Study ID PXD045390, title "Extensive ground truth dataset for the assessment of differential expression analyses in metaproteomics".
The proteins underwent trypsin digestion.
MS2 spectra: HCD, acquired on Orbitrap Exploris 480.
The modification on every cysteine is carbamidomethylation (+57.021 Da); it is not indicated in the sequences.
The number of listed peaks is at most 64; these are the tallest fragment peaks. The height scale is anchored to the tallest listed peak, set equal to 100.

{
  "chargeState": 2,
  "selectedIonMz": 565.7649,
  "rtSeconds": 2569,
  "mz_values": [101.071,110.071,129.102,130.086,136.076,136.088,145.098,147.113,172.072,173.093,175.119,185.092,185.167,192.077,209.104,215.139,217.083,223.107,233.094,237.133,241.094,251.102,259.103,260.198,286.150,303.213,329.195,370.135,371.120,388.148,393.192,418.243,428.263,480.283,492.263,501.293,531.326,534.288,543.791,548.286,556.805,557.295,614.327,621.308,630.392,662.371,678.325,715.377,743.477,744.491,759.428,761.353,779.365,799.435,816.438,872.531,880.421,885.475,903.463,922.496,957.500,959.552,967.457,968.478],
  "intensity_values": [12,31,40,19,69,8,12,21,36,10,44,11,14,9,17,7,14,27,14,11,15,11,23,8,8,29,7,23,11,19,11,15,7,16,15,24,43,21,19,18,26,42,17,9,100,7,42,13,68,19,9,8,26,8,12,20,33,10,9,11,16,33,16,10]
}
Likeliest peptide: YSTTGEVAM(ox)R - 90%
Modifications: oxidation on M9; Precursor mass error: +7.0 ppm; Cleavages seen: 8 of 9; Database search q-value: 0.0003
Explained peaks: 136.076 is imm(Y); 175.119 is y1; 678.325 is y6; 880.421 is y8; 223.107 is a2; 779.365 is y7; 614.327 is y6-CH4SO; 967.457 is y9; 492.263 is y4; 233.094 is b2-H2O; 715.377 is y7-CH4SO; 393.192 is y3; 251.102 is b2; 621.308 is y5; 761.353 is y7-H2O; 428.263 is y4-CH4SO; 329.195 is y3-CH4SO